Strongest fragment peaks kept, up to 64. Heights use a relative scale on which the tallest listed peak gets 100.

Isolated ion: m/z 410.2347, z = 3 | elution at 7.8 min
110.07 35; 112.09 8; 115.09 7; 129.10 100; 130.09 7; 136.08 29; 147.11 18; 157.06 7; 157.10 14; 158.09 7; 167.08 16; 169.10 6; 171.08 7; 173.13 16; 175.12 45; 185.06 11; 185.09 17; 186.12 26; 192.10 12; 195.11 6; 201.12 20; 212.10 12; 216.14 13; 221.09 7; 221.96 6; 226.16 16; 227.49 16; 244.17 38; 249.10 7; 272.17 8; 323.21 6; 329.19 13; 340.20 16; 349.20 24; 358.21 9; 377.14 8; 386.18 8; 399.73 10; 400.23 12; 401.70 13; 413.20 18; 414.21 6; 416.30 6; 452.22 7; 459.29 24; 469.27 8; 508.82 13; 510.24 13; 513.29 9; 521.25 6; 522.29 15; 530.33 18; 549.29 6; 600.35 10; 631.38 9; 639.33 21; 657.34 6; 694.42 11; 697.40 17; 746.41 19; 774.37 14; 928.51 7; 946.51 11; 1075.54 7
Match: GKPSLDTASKPK
Estimated confidence: 99%
Mods: none
Formula: C53H93N15O18
Calculated monoisotopic mass: 1227.6823 Da
Precursor mass error: -0.0 ppm
Protein match: DNA topoisomerase 2 (TOP2B, A0AAA9T1Q6)
Residues: 1489-1500
Neutral mass: 1227.682 Da
Order taken from the database: G1-K2, S4-L5, S9-K10
Peak labels: 129.10 = y1-H2O, 244.17 = y2, 186.12 = b2, 459.29 = y4, 746.41 = y7, 413.20 = internal-PSLD, 530.33 = y5, 147.11 = y1, 522.29 = y10^2+, 946.51 = y9, 513.29 = y10-H2O^2+, 631.38 = y6, 928.51 = y9-H2O, 130.09 = y1-NH3, 169.10 = b2-NH3

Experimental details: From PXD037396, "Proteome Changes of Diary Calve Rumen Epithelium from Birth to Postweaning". Sample organism: Bos taurus. Sample conditions: strain: Holstein; material: rumen epithelium. Digested with trypsin. The fragmentation method was HCD, and the measurements were made on Q Exactive HF.